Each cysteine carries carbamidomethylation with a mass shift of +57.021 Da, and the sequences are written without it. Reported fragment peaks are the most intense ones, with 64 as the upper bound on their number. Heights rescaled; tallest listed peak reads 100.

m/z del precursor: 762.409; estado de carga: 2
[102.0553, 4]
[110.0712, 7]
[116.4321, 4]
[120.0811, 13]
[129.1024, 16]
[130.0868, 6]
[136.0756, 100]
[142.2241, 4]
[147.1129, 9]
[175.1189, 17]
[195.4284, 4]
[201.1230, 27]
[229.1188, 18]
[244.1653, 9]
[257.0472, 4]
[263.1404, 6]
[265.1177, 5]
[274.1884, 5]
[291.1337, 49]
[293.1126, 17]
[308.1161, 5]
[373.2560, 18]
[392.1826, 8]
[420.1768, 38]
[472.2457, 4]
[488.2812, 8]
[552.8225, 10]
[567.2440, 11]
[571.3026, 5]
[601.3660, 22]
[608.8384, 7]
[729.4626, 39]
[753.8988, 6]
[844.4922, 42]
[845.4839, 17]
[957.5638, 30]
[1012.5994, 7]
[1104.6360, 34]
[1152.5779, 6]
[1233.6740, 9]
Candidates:
1) (+27.99)-VYEFLDKLDVVR (prob. 0.85)
Modified residues: formylation on the N-terminus
Formula: C71H110N16O21
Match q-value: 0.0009
Protein: 26S proteasome non-ATPase regulatory subunit 3 (PSMD3, O43242)
Protein positions: 217-228
Taxon: Homo sapiens
Residues the ladder does not order: V1-Y2
Fragment matches: imm(E) 102.06; imm(F) 120.08; imm(Y) 136.08; y1 175.12; LD-CO internal 201.12; LD internal 229.12; a2 263.14; YE-CO internal 265.12; y2 274.19; b2 291.13; YE internal 293.11; y3 373.26; a3 392.18; b3 420.18; y4 488.28; y9++ 552.82; b4 567.24; y5 601.37; y10-NH3++ 608.84; y6 729.46; prec-NH3++ 753.90; y7 844.49; y8 957.56; y9 1104.64; y10 1233.67

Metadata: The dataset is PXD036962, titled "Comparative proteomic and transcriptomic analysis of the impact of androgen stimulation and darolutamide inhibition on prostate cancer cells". The sample material stems from Homo sapiens. The sample: strain: VCaP; material: prostate cancer cell line. Proteins were cut into peptides with trypsin. Recorded with HCD fragmentation (instrument: Q Exactive Plus).